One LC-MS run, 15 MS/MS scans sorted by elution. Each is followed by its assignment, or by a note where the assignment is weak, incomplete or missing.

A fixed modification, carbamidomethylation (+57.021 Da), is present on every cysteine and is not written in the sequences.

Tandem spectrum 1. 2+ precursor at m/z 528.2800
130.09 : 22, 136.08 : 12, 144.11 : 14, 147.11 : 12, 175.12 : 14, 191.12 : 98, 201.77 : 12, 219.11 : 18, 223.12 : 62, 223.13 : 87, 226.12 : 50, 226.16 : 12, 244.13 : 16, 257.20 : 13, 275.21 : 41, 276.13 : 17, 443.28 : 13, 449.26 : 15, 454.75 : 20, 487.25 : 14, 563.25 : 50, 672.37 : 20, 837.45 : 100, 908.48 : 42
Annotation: 147.11: y1 +K, 275.21: y2 +K, 837.45: y7, 908.48: y8 +A, 454.75: y8++, 219.11: b2 +FA, 276.13: b3 +G, 130.09: y1-NH3, 257.20: y2-H2O, 191.12: a2, 244.13: DK internal
Candidate sequences:
1) FAGFDKDKK [high]
Mods: none
Molecular formula: C49H74N12O14
Matched intensity: 52%

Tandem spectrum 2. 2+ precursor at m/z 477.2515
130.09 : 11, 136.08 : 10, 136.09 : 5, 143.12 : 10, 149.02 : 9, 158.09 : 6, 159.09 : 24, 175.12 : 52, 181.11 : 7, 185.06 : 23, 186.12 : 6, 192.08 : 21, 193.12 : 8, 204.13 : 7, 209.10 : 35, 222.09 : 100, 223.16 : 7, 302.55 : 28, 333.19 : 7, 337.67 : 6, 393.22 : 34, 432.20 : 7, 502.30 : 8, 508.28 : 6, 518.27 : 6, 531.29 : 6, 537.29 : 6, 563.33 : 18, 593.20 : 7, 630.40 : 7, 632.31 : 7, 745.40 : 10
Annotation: 333.19: y2 +WK, 518.27: y4 +GQ, 632.31: y5 +N, 745.40: y6 +L, 209.10: b2 +AH, 130.09: y1-NH3, 181.11: a2, 159.09: W immonium
Candidate sequences:
1) AHLNGQWK [high]
Mods: none
Molecular formula: C43H64N14O11
Matched intensity: 21%

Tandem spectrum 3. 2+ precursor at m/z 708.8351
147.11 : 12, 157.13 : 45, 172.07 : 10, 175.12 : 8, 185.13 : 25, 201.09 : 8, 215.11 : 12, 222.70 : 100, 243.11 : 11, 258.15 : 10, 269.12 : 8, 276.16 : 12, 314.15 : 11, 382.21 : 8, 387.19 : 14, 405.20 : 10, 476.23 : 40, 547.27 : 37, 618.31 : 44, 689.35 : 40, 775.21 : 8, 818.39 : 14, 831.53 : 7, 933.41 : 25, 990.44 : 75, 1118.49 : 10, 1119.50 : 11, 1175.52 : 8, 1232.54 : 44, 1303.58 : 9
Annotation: none made
Candidate sequences: unidentified

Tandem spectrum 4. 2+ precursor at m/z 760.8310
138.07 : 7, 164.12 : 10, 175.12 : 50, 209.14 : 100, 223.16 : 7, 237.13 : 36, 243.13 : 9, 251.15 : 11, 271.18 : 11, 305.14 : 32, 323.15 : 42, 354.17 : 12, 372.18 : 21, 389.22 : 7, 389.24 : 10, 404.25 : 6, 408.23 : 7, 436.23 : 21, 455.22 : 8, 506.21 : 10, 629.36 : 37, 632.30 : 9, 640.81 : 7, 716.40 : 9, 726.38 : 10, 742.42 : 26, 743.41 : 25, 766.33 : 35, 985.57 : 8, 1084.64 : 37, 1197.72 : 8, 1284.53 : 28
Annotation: 506.21: y4, 766.33: y6 +PY, 1284.53: y10, 237.13: b2 +HV, 209.14: a2, 389.22: PYK internal
Candidate sequences:
1) HVPEEYPYKDDE [moderate]

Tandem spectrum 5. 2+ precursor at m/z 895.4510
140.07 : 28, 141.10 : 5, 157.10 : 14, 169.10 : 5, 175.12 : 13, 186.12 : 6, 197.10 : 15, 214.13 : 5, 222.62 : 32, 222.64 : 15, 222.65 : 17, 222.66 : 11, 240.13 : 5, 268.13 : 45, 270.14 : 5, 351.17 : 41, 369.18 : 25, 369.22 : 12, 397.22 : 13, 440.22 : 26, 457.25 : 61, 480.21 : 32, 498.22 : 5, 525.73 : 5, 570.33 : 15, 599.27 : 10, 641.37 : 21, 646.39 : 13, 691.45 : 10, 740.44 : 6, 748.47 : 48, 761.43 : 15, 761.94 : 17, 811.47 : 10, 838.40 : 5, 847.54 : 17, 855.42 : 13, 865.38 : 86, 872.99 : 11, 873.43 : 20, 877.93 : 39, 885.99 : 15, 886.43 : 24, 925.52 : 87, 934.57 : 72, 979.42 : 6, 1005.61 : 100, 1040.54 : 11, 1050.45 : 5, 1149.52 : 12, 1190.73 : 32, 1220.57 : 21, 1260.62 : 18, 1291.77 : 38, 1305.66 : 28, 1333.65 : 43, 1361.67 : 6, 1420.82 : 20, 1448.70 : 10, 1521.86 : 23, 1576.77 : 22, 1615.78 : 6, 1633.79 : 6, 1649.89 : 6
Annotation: none made
Candidate sequences: none found

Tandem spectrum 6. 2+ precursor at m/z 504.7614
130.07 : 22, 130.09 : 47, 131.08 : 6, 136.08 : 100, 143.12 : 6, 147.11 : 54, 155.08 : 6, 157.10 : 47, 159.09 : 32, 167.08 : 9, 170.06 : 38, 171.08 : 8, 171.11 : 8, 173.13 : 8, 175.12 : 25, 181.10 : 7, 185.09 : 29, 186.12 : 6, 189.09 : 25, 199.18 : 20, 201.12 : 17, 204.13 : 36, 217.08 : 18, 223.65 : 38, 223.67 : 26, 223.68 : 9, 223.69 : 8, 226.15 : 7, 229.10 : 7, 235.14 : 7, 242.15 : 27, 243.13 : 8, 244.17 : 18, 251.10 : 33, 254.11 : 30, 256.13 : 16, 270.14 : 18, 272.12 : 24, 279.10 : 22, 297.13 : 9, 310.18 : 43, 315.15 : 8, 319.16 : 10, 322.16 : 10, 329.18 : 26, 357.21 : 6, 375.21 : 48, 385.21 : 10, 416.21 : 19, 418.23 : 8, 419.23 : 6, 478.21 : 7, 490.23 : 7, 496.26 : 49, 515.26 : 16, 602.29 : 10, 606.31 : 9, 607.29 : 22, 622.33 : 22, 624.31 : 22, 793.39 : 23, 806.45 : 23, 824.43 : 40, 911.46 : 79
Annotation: none made
Candidate sequences: no reliable match

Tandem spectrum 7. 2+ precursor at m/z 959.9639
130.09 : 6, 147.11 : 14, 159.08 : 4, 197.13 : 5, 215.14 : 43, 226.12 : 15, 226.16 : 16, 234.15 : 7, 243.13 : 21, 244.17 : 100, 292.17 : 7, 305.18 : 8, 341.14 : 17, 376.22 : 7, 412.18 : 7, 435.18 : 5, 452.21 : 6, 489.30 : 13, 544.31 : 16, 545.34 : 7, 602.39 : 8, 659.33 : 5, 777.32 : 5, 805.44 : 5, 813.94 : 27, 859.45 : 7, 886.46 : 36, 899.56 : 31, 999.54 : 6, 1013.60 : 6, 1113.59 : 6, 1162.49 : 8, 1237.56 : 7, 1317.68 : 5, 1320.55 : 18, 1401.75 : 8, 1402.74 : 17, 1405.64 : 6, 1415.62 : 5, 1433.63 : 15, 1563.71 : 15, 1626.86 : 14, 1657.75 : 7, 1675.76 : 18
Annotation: none made
Candidate sequences: unidentified

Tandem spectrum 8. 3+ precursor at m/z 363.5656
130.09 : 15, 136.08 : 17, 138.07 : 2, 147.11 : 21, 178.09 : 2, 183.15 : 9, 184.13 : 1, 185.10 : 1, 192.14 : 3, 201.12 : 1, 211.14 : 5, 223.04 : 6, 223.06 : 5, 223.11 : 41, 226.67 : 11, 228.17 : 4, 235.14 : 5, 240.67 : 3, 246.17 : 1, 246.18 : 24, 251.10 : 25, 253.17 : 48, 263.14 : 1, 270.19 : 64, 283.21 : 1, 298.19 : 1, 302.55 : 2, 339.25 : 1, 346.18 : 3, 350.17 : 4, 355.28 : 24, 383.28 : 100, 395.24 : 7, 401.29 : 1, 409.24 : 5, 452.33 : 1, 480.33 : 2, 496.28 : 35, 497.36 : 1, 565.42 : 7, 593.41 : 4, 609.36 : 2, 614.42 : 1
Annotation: none made
Candidate sequences: no peptide assigned

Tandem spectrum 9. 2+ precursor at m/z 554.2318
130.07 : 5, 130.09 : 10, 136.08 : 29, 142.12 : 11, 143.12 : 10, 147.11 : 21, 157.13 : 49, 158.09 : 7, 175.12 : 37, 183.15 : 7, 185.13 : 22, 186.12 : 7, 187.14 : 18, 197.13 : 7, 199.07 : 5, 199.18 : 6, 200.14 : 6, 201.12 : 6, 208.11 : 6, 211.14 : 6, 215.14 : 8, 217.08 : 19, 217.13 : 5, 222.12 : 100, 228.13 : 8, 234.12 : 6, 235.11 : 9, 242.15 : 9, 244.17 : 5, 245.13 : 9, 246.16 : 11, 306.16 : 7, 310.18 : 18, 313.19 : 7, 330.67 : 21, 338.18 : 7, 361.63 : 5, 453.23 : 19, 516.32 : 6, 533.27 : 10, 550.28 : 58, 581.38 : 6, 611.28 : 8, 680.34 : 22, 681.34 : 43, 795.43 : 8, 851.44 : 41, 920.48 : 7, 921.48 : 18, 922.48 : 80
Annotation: none made
Candidate sequences: not identified

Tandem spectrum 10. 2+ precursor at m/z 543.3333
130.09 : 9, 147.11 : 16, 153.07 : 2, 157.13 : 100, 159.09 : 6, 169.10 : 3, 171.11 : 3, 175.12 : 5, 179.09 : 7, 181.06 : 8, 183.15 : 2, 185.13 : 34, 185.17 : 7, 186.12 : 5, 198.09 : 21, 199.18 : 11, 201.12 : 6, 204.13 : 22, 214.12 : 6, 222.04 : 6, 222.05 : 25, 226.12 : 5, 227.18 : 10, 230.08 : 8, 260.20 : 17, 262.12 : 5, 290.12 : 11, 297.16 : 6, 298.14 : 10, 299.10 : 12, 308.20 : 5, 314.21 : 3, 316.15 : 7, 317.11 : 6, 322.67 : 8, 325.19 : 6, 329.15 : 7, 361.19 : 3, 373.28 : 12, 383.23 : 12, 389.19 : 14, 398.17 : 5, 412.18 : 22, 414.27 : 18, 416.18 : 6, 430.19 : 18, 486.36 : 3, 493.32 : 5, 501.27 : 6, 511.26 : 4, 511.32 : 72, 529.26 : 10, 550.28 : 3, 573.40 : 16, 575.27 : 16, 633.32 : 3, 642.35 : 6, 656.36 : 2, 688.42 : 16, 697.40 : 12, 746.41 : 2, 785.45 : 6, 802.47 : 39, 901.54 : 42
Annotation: 147.11: y1 +K, 260.20: y2 +L, 373.28: y3 +I, 486.36: y4 +L, 573.40: y5 +S, 688.42: y6 +D, 802.47: y7 +N, 901.54: y8 +V, 185.13: b2 +AI, 130.09: y1-NH3, 785.45: y7-NH3, 157.13: a2, 298.14: DSL-H2O internal, 299.10: NDS-H2O internal, 314.21: SLI internal, 316.15: DSL internal, 317.11: NDS internal, 329.15: VND internal, 416.18: VNDS internal, 430.19: NDSL internal
Candidate sequences:
1) AIVNDSLILK [very high]
Mods: none
Molecular formula: C49H88N12O15
Matched intensity: 47%

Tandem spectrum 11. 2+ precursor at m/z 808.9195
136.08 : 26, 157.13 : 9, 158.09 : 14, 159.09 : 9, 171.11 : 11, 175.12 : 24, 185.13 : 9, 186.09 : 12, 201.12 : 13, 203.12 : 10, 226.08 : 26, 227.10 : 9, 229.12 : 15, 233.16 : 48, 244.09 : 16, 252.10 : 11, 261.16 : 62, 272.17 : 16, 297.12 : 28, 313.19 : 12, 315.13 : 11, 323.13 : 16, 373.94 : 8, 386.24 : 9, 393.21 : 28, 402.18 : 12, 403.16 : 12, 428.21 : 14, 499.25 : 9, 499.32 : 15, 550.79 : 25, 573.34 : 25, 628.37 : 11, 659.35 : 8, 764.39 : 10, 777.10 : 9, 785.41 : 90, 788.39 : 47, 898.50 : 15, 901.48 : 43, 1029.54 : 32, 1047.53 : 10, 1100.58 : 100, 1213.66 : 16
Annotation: 386.24: b4, 499.32: b5 +L, 628.37: b6 +E, 788.39: b7 +C, 901.48: b8 +I, 1029.54: b9 +Q, 1100.58: b10 +A, 550.79: b10++, 1213.66: b11 +I, 764.39: b14++ +ENA, 499.25: y5-H2O, 297.12: ENA-H2O internal, 313.19: IQA internal, 315.13: ENA internal, 402.18: CIQ internal, 403.16: LEC internal, 428.21: AIEN internal
Candidate sequences:
1) KASVLECIQAIENAA [very high]
Mods: only the fixed ones
Molecular formula: C68H117N19O24S
Matched intensity: 43%

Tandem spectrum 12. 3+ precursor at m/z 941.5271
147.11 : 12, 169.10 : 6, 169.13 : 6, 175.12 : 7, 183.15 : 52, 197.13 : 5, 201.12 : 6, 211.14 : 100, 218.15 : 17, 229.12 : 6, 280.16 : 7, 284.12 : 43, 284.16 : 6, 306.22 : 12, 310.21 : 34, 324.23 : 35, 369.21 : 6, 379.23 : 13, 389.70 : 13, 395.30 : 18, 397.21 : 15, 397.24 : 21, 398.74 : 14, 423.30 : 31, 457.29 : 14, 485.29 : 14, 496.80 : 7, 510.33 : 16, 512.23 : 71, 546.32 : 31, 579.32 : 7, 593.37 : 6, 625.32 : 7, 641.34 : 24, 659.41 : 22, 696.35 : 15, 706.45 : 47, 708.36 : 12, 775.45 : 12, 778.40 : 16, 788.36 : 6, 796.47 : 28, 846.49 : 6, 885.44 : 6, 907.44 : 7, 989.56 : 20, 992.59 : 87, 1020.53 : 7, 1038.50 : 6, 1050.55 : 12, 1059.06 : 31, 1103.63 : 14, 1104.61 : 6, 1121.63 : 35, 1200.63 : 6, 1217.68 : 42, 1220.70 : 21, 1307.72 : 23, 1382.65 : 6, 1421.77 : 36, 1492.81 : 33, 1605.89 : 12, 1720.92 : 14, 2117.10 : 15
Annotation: 147.11: y1 +K, 218.15: y2 +A, 546.32: y5 +SQI, 659.41: y6 +I, 796.47: y7 +H, 398.74: y7++, 211.14: b2 +LP, 310.21: b3 +V, 593.37: b6 +VSP, 201.12: y2-NH3, 1217.68: y11-NH3, 183.15: a2, 284.12: PAD internal, 284.16: VSP internal, 397.21: PADI internal, 512.23: PADID internal, 625.32: PADIDI internal
Candidate sequences:
1) LPVVSPVPADIDIANSVEPIHISQIAK [high]
Mods: none
Molecular formula: C128H212N32O39
Matched intensity: 39%

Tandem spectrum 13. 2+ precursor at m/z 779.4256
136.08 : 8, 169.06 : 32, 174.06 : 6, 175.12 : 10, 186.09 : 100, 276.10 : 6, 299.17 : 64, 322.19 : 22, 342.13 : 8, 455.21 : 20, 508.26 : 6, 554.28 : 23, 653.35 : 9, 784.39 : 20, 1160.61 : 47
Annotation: 508.26: y4, 1160.61: y10, 186.09: b2 +GQ, 299.17: b3 +L, 169.06: b2-NH3, 342.13: PDE internal, 455.21: PDEI internal, 554.28: PDEIV internal, 653.35: PDEIVV internal
Candidate sequences:
1) GQLVPDEIVVMMVK [high]
Mods: none
Molecular formula: C69H120N16O20S2
Matched intensity: 81%

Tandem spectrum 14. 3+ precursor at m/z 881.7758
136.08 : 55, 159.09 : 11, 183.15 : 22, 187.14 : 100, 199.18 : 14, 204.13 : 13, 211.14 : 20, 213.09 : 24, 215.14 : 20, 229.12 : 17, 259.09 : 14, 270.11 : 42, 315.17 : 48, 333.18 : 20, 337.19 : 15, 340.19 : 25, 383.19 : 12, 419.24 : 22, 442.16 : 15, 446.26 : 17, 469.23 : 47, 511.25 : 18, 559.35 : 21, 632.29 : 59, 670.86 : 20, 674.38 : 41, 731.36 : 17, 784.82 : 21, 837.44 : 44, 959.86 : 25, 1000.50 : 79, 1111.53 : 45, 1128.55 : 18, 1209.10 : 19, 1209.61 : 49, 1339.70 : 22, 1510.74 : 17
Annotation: 204.13: y2 +GK, 333.18: y3 +E, 446.26: y4 +I, 559.35: y5 +L, 674.38: y6 +D, 837.44: y7 +Y, 1000.50: y8 +Y, 1128.55: y9 +Q, 1510.74: y13, 215.14: b2 +TI, 315.17: y3-H2O, 1111.53: y9-NH3, 187.14: a2, 183.15: IP-CO internal, 211.14: IP internal, 213.09: PD internal, 229.12: DL internal, 259.09: EE internal, 270.11: PDG internal, 340.19: PIE internal, 383.19: PDGL internal, 442.16: YYD internal, 469.23: PIEE internal, 511.25: PDGLQ internal, 632.29: PIEEY internal, 731.36: PIEEYV internal, 136.08: Y immonium
Candidate sequences:
1) TIPIEEYVTSPDGLQYYDLIEGK [high]
Mods: none
Molecular formula: C121H183N25O41
Matched intensity: 80%

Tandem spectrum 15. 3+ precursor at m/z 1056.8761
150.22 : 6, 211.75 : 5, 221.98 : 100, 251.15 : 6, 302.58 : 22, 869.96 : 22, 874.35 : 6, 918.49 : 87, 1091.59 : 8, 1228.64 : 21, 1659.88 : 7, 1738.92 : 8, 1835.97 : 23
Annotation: 1091.59: y9, 1228.64: y10 +H, 1738.92: y16, 869.96: y16++, 1835.97: y17 +P, 918.49: y17++, 874.35: b8-NH3
Candidate sequences:
1) WGSNAFNNMLVVPPGSGIVHQVNLEYLGR [low]

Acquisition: Sample organism: Cajanus cajan. The sample: material: leaf. For digestion, trypsin was used. Note that the instrument was Q Exactive HF.